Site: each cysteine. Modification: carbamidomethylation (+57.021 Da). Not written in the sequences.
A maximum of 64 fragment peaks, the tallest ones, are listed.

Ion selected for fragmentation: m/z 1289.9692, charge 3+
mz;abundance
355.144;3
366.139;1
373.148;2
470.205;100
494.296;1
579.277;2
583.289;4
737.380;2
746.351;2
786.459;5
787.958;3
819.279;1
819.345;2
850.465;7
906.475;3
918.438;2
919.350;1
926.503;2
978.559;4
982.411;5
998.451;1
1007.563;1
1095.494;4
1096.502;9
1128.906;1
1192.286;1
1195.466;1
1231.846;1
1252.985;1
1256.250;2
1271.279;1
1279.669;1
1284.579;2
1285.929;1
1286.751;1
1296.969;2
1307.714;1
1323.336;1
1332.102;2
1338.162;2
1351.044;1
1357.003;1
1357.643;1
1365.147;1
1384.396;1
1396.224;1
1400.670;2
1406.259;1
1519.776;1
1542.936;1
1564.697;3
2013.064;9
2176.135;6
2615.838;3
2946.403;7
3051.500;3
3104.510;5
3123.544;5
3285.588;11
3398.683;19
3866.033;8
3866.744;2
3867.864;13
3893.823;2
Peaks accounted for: 470.21: y4 | 3398.68: b30 | 3867.86: parent | 3285.59: b29 | 2013.06: b18 | 850.47: b8 | 2176.14: b19 | 3104.51: b28-H2O | 786.46: b15++ | 583.29: y5 | 978.56: b9 | 1564.70: y14 | 3051.50: b27 | 355.14: y3-H2O | 737.38: b7 | 918.44: y8 | 746.35: y6 | 494.30: b5
Plausible peptides:
* [-17.0265]-QVLAVQDLKPAVVQVYDYYQPSDAFETAYIPPCP (90%)
Formula: C180H263N39O54S
Precursor error: +2.7 ppm
Cleavages seen: 13 of 33
Protein match: Alpha-2-macroglobulin-like protein 1 (A0A8C2I1S8)
Precursor neutral mass: 3866.886 Da
Stretches of unproven order: Q1-V5, Q6-D7, P10-V15, Y16-Y18, P21-E26, P31-P34

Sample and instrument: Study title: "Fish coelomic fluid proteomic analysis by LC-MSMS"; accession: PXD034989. Enzyme: trypsin. MS/MS acquired on timsTOF Pro.